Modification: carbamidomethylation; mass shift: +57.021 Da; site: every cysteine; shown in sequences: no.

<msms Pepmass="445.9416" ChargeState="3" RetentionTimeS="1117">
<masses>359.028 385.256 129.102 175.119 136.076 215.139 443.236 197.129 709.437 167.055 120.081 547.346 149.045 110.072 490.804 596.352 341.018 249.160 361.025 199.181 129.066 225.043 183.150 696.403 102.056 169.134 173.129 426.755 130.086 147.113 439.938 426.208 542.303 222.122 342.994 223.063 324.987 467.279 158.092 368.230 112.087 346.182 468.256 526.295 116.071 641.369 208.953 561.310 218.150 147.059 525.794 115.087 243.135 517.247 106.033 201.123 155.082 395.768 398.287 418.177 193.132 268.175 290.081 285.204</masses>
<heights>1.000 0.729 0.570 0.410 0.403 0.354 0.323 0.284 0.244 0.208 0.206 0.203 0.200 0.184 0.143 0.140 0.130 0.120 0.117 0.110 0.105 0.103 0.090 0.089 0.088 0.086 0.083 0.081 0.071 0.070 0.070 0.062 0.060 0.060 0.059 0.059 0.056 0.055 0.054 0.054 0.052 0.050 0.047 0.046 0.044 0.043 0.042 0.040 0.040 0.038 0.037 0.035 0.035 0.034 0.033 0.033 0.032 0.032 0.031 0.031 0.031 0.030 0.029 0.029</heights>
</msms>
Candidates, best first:
1) EILKRPVDPIR | almost certain, 99%
Molecular formula: C60H106N18O16
Calculated monoisotopic mass: 1334.8034 Da
Mass error: -0.3 ppm
Explained intensity: 29%
Observed mass: 1334.803 Da
Explained peaks:
m/z 102.06: a1
m/z 112.09: imm(R-NH3)
m/z 158.09: y1-NH3
m/z 175.12: y1
m/z 193.13: y3^2
m/z 215.14: a2
m/z 243.14: b2
m/z 368.23: y3-NH3
m/z 385.26: y3
m/z 398.29: internal LKR
m/z 426.76: y7^2
m/z 439.94: precursor-H2O^3
m/z 468.26: internal RPVD
m/z 490.80: y8^2
m/z 547.35: y9^2
m/z 696.40: y6

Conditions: Taxon: Homo sapiens. Breast tumor biopsy proteomes were interpreted against reference proteome profiles of primary mammary fibroblasts (quiescent, TGFβ- or IL-1β-treated) and of a breast carcinoma cell line. This dataset holds the reference profile of untreated ZR-75-1 breast cancer cells, cytoplasmic fraction, analysed by label-free shotgun proteomics. Sample details: strain: ZR-75-1; material: cultured breast cancer cells; health: breast carcinoma cell line; method: label-free LC-MS/MS, Q Exactive. The digestion used trypsin. Frag. method: HCD.